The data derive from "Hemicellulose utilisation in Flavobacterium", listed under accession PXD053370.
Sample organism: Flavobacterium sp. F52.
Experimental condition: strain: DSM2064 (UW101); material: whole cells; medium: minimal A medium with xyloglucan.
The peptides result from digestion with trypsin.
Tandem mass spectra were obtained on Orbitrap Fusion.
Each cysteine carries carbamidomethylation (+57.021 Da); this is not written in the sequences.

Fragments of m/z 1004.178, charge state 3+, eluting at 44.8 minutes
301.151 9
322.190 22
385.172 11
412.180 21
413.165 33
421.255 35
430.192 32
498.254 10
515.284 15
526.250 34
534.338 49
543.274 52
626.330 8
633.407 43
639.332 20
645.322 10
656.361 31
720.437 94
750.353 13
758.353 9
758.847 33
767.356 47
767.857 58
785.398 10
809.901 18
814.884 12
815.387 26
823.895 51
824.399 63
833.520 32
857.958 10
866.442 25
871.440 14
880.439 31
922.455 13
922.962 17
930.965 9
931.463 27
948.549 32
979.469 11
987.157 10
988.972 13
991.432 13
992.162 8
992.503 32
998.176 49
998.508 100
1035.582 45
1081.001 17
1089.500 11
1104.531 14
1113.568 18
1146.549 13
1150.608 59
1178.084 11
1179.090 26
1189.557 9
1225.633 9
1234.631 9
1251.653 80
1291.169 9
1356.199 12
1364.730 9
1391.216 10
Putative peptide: QTAEILENDKDFELLTDSDLSVLVFR
Probability: 0.99
Other contenders: none found
Mods: none
Theoretical neutral mass: 3009.5183 Da
Matched intensity: 84%
Backbone bonds with an ion: 18 of 25
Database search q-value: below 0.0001
Fragment assignments: y2 = 322.19, y3 = 421.26, y4 = 534.34, y5 = 633.41, y6 = 720.44, y7 = 833.52, y8 = 948.55, y9 = 1035.58, y10 = 1150.61, y11 = 1251.65, y11++ = 626.33, y12 = 1364.73, y19++ = 1113.57, y20++ = 1178.08, y21++ = 1234.63, y22++ = 1291.17, y24++ = 1391.22, b3 = 301.15, b4 = 430.19, b5 = 543.27, b6 = 656.36, b7 = 785.40, b13++ = 767.36, b14++ = 823.90, b15++ = 880.44, b16++ = 930.97, b19++ = 1089.50, b21++ = 1189.56, y21-H2O++ = 1225.63, b4-H2O = 412.18, b4-NH3 = 413.17, b5-NH3 = 526.25, b6-NH3 = 639.33, b13-H2O++ = 758.35, b13-NH3++ = 758.85, b14-H2O++ = 814.88, b14-NH3++ = 815.39, b15-H2O++ = 871.44, b16-NH3++ = 922.46, b17-H2O++ = 979.47, b19-NH3++ = 1081.00, a5 = 515.28, prec-H2O+++ = 998.18, prec-NH3+++ = 998.51, b13++ M+1 = 767.86, b14++ M+1 = 824.40, b16-NH3++ M+1 = 922.96